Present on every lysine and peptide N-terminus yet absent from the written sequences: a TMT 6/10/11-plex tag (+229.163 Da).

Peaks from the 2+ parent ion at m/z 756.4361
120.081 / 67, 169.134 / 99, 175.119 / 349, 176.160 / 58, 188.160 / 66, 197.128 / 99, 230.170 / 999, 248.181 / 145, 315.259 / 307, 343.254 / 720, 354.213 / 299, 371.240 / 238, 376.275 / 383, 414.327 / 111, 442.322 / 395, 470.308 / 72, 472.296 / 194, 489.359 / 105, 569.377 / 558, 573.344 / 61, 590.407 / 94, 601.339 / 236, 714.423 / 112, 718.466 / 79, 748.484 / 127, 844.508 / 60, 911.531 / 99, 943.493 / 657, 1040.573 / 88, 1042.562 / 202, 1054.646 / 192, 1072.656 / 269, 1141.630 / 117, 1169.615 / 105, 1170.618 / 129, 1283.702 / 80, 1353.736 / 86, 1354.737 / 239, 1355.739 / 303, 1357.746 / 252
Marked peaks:
- y1, 175.12
- y3, 371.24
- y4, 470.31
- y5, 569.38
- y8, 911.53
- y9, 1040.57
- y10, 1169.62
- b1, 343.25
- b2, 472.30
- b3, 601.34
- b4, 714.42
- b6, 943.49
- b7, 1042.56
- b8, 1141.63
- y3-NH3, 354.21
- a1, 315.26
- a3, 573.34
- VP-CO internal, 169.13
- VP internal, 197.13
- cleaved tag, 230.17
- y10 iso1, 1170.62
Rank 1: LEELNDVVPVR, 0.99
Modified residues: only the fixed ones
Chemical formula: C64[13C]4H115N16[15N]O21
Calculated mass: 1510.8558 Da
Precursor error: +1.2 ppm
Intensity explained: 65%
Backbone bonds with an ion: 8 of 10
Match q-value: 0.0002
Protein match: LD24014p (Wdr33, Q9VNG2)
Residues: 615-625
Measured neutral mass: 1510.858 Da

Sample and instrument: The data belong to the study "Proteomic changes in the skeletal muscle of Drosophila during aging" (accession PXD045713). Species of origin: Drosophila melanogaster. Sample conditions: run type: fraction series; strain: w1118; material: thorax (skeletal muscle), male; mixed conditions: age 1 week and 8 weeks; fraction: 14. Proteolytic enzyme: trypsin. Which instrument and fragmentation? Orbitrap Fusion and HCD.